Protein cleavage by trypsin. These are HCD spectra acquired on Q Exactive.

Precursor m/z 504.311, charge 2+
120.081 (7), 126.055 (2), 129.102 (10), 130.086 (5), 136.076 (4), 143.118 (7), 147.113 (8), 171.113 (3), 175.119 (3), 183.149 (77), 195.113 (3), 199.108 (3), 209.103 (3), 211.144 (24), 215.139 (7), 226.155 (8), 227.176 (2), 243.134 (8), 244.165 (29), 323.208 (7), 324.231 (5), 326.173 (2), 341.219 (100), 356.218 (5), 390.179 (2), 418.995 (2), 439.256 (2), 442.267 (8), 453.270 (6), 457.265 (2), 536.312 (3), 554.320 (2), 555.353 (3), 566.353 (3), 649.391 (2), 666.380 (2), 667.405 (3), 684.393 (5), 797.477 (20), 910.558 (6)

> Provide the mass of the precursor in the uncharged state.
It is 1006.607 Da, since (m/z − 1.00728) × 2 gives that value.

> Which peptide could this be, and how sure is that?
PILELTPPK
Est. probability: 99%

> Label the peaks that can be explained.
147.11  y1
244.17  y2
341.22  y3
442.27  y4
555.35  y5
684.39  y6
797.48  y7
910.56  y8
211.14  b2
324.23  b3
453.27  b4
566.35  b5
667.41  b6
129.10  y1-H2O
130.09  y1-NH3
226.16  y2-H2O
323.21  y3-H2O
666.38  y6-H2O
649.39  b6-H2O
183.15  a2
171.11  internal-TP-CO
195.11  internal-PP
199.11  internal-TP
215.14  internal-LT
227.18  internal-IL
243.13  internal-LE
356.22  internal-ILE
457.27  internal-LELT